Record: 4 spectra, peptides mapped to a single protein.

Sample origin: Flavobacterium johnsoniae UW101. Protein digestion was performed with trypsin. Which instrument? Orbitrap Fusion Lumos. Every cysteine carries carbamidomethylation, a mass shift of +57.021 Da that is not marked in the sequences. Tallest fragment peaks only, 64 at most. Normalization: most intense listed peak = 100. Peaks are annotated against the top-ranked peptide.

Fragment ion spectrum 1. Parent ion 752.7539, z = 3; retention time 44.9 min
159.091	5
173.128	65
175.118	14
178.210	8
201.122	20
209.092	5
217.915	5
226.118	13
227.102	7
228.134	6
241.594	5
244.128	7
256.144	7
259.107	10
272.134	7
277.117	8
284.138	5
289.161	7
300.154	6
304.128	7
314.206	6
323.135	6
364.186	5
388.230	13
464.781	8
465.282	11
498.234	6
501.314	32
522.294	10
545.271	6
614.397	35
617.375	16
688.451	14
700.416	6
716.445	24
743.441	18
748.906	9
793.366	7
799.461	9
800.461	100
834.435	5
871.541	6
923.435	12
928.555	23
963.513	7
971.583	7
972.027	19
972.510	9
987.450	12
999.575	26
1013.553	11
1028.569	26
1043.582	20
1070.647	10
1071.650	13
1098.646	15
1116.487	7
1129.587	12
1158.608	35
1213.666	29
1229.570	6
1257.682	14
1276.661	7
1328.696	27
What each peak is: {"y7": 800.461, "a2": 173.128, "y10": 1158.608, "y5": 614.397, "y4": 501.314, "b10": 1213.666, "b11": 1328.696, "y17++": 1028.569, "b8": 999.575, "b6": 716.445, "y8": 928.555, "b2": 201.122, "y9": 1043.582, "y16++": 972.027, "y6": 743.441, "b5": 617.375, "b9": 1098.646, "y1": 175.118, "a6": 688.451, "y11": 1257.682, "y3": 388.230, "a9 isotope": 1071.650, "a9": 1070.647, "y9++": 522.294, "y8++": 464.781, "a8": 971.583, "int. DK": 244.128, "y2-NH3": 272.134, "int. PW-CO": 256.144, "y2": 289.161, "y16-NH3++": 963.513, "b3": 314.206, "int. PWVD": 498.234, "int. GEI": 300.154, "immonium W": 159.091, "int. PW": 284.138}
Interpretation: SIIFRVPWVDDKGEIIVNR - 99%

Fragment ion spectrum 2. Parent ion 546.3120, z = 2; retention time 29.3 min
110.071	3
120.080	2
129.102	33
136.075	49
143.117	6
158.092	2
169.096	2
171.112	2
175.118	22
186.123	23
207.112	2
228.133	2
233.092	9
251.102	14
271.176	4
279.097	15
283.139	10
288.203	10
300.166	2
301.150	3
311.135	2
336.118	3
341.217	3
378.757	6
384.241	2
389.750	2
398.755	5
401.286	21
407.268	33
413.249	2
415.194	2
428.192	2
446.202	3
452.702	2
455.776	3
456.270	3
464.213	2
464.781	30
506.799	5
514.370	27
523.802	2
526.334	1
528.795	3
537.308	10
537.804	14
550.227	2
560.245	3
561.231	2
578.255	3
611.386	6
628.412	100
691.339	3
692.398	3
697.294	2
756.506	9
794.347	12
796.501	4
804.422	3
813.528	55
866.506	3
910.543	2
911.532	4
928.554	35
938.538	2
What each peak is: {"y5": 628.412, "y7": 813.528, "immonium Y": 136.075, "y8": 928.554, "y7++": 407.268, "y8++": 464.781, "y4": 514.370, "int. GK": 186.123, "y1": 175.118, "y3": 401.286, "b2": 279.097, "a2": 251.102, "precursor-NH3++": 537.804, "y2": 288.203, "precursor-H2O++": 537.308, "y6": 756.506, "y6++": 378.757, "y5-NH3": 611.386, "y7-NH3++": 398.755, "y8-NH3": 911.532, "y7-NH3": 796.501, "y2-NH3": 271.176, "y8-NH3++": 456.270, "b3": 336.118, "b4-H2O": 446.202, "b5": 578.255, "b6": 691.339, "b7": 804.422, "y8-H2O++": 455.776, "b5-H2O": 560.245, "int. DGK": 301.150, "int. NLL": 341.217, "y8-H2O": 910.543, "b5-NH3": 561.231, "int. GKN": 300.166, "y1-NH3": 158.092, "int. DGKN": 415.194, "int. GKNL": 413.249, "int. NL": 228.133, "b4": 464.213}
Interpretation: YDGKNLLLR - 99%

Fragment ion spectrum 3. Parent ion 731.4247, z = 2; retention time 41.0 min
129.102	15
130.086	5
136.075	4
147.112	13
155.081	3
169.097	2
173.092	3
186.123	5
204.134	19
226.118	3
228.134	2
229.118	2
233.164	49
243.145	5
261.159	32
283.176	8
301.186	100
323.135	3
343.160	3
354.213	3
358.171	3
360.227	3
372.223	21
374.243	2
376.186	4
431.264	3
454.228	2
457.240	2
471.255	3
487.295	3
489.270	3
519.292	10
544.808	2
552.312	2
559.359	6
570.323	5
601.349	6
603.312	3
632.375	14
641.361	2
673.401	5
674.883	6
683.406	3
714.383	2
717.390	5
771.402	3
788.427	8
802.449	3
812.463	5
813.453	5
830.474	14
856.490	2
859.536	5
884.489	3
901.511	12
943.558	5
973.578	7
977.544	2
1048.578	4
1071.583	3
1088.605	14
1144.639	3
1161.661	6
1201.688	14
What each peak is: {"y3": 301.186, "a2": 233.164, "b2": 261.159, "y4": 372.223, "y2": 204.134, "y1-H2O": 129.102, "y10": 1088.605, "b7": 830.474, "y6": 632.375, "y11": 1201.688, "y1": 147.112, "y5": 519.292, "y3-H2O": 283.176, "y9": 973.578, "b10": 1161.661, "y11++": 601.349, "y12++": 674.883, "b7-H2O": 812.463, "y1-NH3": 130.086, "y8": 859.536, "b7-NH3": 813.453, "y2-H2O": 186.123, "b8": 943.558, "int. NK": 243.145, "int. FLD": 376.186, "int. PG": 155.081, "int. APG": 226.118, "int. LDN": 343.160, "b4-H2O": 471.255, "b10-NH3": 1144.639, "y10-NH3": 1071.583, "int. VLF": 360.227, "y9++": 487.295, "b4": 489.270, "int. VLFA": 431.264, "y4-H2O": 354.213, "int. DNK": 358.171, "b5": 603.312, "b3": 374.243, "int. AP": 169.097, "int. DNKV": 457.240, "y10++": 544.808, "int. LD": 229.118, "b6-NH3": 714.383}
Interpretation: LFLDNKVLFAPGK - 99%

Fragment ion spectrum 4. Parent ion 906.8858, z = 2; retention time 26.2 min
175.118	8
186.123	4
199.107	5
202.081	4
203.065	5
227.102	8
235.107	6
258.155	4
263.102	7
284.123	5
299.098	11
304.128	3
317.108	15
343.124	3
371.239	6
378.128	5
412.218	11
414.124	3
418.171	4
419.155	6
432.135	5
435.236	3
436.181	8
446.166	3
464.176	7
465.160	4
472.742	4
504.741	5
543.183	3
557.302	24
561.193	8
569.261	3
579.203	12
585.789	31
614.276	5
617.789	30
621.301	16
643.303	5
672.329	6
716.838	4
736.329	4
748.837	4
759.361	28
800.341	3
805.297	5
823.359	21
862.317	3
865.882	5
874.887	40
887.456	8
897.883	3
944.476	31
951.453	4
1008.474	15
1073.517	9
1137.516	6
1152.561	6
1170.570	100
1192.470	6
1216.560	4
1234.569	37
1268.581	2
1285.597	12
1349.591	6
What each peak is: {"y11-CH4SO": 1170.570, "precursor-CH4SO++": 874.887, "y11": 1234.569, "y9-CH4SO": 944.476, "y11-CH4SO++": 585.789, "y11++": 617.789, "y7-CH4SO": 759.361, "y5-CH4SO": 557.302, "y7": 823.359, "y5": 621.301, "y9": 1008.474, "b4": 317.108, "y12-CH4SO": 1285.597, "b6": 579.203, "b4-H2O": 299.098, "int. PEGK": 412.218, "y10-CH4SO": 1073.517, "a5": 436.181, "b6-H2O": 561.193, "y8-CH4SO": 887.456, "y1": 175.118, "b5": 464.176, "y3-CH4SO": 371.239, "y6-CH4SO": 672.329, "b12": 1192.470, "y10": 1137.516, "y12": 1349.591, "int. PEG": 284.123, "int. DFD": 378.128, "b8": 805.297, "int. PEGKSD": 614.276, "y9++": 504.741, "b3": 202.081, "y13++": 748.837, "int. SDFD": 465.160, "y13-CH4SO++": 716.838, "y8": 951.453, "y9-CH4SO++": 472.742, "y6": 736.329, "y11-H2O": 1216.560, "y2-CH4SO": 258.155, "b5-H2O": 446.166, "precursor-H2O++": 897.883, "y3": 435.236, "b9": 862.317, "y10++": 569.261}
Interpretation: GGSDFDPEGKSDGEIM(+15.99)R - 99%

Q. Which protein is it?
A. Glutamate dehydrogenase (Fjoh_0708, A5FM33).

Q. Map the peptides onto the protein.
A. YDGKNLLLR (43-51), SIIFRVPWVDDKGEIIVNR (58-76), GGSDFDPEGKSDGEIMR (127-143), LFLDNKVLFAPGK (357-369).

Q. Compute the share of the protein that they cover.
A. 58/447 residues (13%).